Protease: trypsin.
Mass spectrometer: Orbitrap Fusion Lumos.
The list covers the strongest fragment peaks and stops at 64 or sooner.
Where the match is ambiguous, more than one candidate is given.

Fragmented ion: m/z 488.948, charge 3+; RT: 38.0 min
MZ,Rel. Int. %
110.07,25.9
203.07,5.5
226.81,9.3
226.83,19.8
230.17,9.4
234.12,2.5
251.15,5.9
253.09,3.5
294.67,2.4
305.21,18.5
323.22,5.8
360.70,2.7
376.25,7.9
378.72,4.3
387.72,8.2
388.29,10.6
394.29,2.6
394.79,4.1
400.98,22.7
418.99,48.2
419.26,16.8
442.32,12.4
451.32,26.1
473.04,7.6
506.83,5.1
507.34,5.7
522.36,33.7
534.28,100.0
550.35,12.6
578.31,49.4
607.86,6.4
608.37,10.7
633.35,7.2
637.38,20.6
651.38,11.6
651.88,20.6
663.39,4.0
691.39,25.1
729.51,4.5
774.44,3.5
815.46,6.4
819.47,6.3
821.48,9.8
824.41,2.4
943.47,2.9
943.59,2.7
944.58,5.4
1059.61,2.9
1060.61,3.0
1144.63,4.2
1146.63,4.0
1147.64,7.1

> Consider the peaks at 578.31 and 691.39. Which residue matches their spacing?
Gap 113.08: leucine or isoleucine (L/I), residue mass 113.08.

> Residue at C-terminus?
Lysine, i.e. K.

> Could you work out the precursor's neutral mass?
1463.822 Da, i.e. (m/z − 1.00728) × 3.

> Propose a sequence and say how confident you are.
* [+304.2071]-ASDLHN[+0.9840]AK[+304.2071]	99%

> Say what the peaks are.
b_3 = 578.31, y_2 = 522.36, y_1 = 451.32, Imm-H = 110.07, b_4 = 691.39, y_3 = 637.38, intact tag = 305.21, y_4²⁺ = 387.72, b_1 = 376.25, y_4 = 774.44, b_6 = 943.47

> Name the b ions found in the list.
b1, b3, b4 and b6.

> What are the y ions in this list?
y1, y2, y3 and y4.

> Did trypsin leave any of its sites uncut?
No missed cleavages.